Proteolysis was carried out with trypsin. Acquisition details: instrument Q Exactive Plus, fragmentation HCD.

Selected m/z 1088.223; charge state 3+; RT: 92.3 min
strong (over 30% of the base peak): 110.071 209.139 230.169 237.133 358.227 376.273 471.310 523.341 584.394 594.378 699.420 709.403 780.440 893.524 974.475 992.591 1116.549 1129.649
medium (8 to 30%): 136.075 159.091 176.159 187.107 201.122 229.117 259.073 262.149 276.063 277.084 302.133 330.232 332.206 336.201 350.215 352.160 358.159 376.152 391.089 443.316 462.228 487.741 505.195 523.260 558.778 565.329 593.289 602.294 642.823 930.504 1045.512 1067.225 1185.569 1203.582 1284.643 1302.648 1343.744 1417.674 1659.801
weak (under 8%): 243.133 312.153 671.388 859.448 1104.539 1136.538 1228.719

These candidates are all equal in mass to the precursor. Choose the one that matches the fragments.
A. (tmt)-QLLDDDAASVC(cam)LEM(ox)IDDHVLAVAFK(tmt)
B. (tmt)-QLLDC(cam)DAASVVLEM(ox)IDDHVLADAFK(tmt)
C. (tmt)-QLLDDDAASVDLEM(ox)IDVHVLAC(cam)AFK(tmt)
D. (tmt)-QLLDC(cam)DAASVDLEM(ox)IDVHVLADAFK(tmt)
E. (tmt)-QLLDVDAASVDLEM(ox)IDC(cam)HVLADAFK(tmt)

D, that is, (tmt)-QLLDC(cam)DAASVDLEM(ox)IDVHVLADAFK(tmt). Matched ions (b and y): 11 for A, 20 for B, 7 for C, 24 for D and 15 for E.

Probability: 99%
Ions assigned: Imm-H 110.071; y(3) 594.378; y(6) 893.524; whole tag 230.169; b(1) 358.227; b(4) 699.420; y(1) 376.273; y(5) 780.440; internal VH 237.133; b(6) 974.475; y(7) 992.591; b(2) 471.310; y(4) 709.403; b(3) 584.394; internal VH-CO 209.139; b(8) 1116.549; y(2) 523.341; y(8) 1129.649; b(7) 1045.512; b(11) 1417.674; internal SVD 302.133; b(19)^2 1185.569; internal VHV 336.201; a(1) 330.232; b(9) 1203.582; y(8)^2 565.329; internal DVH 352.160; internal LD 229.117; internal LD-CO 201.122; internal M(ox)ID 376.152; internal DC(cam) 276.063; internal EM(ox) 277.084; internal DC(cam)D 391.089; internal SV 187.107; internal HVL 350.215; internal EM(ox)-H2O 259.073; b(10)-H2O 1284.643; y(10) 1343.744; internal DLE 358.159; b(10) 1302.648; a(2) 443.316; internal DLEM(ox) 505.195; b(13) 1659.801; y(9) 1228.719; b(5) 859.448; internal LE 243.133